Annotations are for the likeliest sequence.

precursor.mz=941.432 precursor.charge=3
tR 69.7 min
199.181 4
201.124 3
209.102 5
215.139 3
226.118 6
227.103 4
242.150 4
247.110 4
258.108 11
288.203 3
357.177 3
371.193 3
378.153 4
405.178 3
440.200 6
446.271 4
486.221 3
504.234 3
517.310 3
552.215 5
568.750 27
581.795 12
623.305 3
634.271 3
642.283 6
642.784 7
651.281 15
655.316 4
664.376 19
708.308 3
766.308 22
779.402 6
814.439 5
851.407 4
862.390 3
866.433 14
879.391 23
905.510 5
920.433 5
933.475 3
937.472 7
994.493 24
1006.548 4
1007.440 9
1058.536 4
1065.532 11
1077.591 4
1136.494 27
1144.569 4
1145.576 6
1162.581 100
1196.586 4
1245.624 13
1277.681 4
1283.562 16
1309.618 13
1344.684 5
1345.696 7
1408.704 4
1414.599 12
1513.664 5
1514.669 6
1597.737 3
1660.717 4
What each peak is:
288.203: y2 +LR
446.271: y4 +SA
517.310: y5 +A
664.376: y6 +F
779.402: y7 +D
866.433: y8 +S
937.472: y9 +A
994.493: y10 +G
1065.532: y11 +A
1162.581: y12 +P
581.795: y12^2
1309.618: y13 +M[+15.9949]
655.316: y13^2
209.102: b2 +HA
552.215: b5 +DNN
651.281: b6 +V
766.308: b7 +D
879.391: b8 +I
440.200: b8^2
1007.440: b9 +Q
504.234: b9^2
1136.494: b10 +E
568.750: b10^2
1283.562: b11 +F
642.283: b11^2
1414.599: b12 +M
1513.664: b13 +V
1660.717: b14 +M[+15.9949]
1144.569: y12-18
1245.624: y13-64
1344.684: y14-64
226.118: int PAG
242.150: int IQ
247.110: int VM[+15.9949]
258.108: int QE
357.177: int DIQ
371.193: int IQE
378.153: int MVM[+15.9949]
405.178: int QEF
486.221: int DIQE
642.784: b11^2 13C
1145.576: y12-18 13C
1345.696: y14-64 13C
1514.669: b13 13C
Assignment: HADNNVDIQEFMVM[+15.9949]PAGASDFASALR (very strong)
PTMs: oxidation on M14
Calculated monoisotopic mass: 2821.2800 Da
Bonds covered: 20 of 25
Measured neutral mass: 2821.274 Da
Residues the ladder does not order: H1-A2, D3-N5, S23-A24, L25-R26

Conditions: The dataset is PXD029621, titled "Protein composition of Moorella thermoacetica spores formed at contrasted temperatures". Species: Moorella thermoacetica ATCC 39073. Experimental condition: strain: ATCC 39073; material: spores; treatment: sporulation at 55 °C; medium: meat liver agar; extract: total spore protein extract. The enzyme used for digestion was trypsin. Mass spectrometer: Exactive Plus. Fragmentation method: HCD.